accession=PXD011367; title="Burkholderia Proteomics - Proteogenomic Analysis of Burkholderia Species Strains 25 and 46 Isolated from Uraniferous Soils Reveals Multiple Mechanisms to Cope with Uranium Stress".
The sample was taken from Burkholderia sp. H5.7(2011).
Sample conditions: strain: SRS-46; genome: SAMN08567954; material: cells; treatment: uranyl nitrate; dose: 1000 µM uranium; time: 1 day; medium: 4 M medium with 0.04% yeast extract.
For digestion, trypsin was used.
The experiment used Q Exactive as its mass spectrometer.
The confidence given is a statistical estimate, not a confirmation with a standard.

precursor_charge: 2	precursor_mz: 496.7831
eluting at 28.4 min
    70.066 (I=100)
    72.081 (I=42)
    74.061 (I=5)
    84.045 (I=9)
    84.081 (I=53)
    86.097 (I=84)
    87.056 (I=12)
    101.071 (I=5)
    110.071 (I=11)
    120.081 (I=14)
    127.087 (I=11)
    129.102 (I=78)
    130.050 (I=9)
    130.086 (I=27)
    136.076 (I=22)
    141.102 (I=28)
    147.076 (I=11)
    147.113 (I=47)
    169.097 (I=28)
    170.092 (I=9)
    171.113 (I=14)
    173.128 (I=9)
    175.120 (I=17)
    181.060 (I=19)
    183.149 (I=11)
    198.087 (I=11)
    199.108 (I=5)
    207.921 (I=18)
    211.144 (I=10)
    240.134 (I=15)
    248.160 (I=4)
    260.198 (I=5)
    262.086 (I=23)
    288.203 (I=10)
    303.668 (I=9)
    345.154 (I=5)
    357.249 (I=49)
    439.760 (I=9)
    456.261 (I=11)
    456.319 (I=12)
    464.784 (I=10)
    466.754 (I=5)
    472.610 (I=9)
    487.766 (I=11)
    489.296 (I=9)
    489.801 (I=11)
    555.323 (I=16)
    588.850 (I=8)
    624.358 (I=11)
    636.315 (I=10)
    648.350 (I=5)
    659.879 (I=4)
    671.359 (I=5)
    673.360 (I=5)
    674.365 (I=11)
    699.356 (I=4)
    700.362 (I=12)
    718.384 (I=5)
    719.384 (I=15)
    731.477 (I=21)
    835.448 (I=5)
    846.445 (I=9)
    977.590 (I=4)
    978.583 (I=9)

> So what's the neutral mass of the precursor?
With 1.00728 as the proton mass, (m/z − 1.00728) × 2 = 991.552 Da.

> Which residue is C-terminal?
Residue: lysine (K).

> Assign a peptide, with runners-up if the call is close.
NM[+15.9949]FKVPLK [high]

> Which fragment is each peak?
y1 147.113 | y2 260.198 | y3 357.249 | y4 456.319 | y6 731.477 | y7 2+ 439.760 | b2 262.086 | b5 636.315 | b7 846.445 | y1-H2O 129.102 | y1-NH3 130.086 | b2-CH4SO 198.087 | b3-CH4SO 345.154 | a1 87.056 | precursor-CH4SO 2+ 464.784 | PL-CO internal 183.149 | PL internal 211.144 | imm P 70.066 | imm V 72.081 | imm K-NH3 84.081 | imm L/I 86.097 | imm F 120.081

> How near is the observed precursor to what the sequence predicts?
With a calculated m/z of 496.7835, the error comes to -0.8 ppm.